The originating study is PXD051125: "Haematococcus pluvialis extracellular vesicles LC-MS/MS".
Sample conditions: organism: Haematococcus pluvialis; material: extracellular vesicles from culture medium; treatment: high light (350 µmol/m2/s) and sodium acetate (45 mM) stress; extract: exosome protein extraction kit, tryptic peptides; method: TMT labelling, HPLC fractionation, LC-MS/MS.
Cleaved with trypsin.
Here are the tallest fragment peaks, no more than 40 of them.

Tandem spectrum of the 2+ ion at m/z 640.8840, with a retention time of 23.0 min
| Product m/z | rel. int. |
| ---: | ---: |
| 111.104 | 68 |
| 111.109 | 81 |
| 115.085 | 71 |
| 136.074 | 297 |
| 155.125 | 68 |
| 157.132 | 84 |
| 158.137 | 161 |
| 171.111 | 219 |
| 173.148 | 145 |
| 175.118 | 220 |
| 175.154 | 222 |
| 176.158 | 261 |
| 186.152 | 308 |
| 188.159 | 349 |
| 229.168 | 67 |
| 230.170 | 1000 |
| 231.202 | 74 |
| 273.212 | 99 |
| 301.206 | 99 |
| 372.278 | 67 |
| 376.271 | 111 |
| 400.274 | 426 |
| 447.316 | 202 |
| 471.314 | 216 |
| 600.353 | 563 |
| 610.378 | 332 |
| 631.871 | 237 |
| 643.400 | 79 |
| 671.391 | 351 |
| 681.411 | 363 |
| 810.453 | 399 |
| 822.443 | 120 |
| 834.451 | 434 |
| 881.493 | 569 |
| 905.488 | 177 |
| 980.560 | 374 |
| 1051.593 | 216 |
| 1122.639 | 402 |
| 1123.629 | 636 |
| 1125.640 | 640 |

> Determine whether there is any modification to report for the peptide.
Yes, it bears a TMT 6/10/11-plex tag on the N-terminus and a TMT 6/10/11-plex tag on K8.

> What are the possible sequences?
(+229.16)-AVAEAYAK(+229.16), very high

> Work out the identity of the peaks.
whole tag: 230.170
y6: 881.493
b4: 600.353
b6: 834.451
b2: 400.274
y5: 810.453
y7: 980.560
y4: 681.411
b5: 671.391
y3: 610.378
imm Y: 136.074
precursor-H2O++: 631.871
internal VA: 171.111
b3: 471.314
y2: 447.316
b7: 905.488
y1: 376.271
b1: 301.206
a1: 273.212
a5: 643.400
a2: 372.278

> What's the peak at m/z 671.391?
That's b5 at m/z 671.391, in other words the first 5 residues (AVAEA), charge 1+.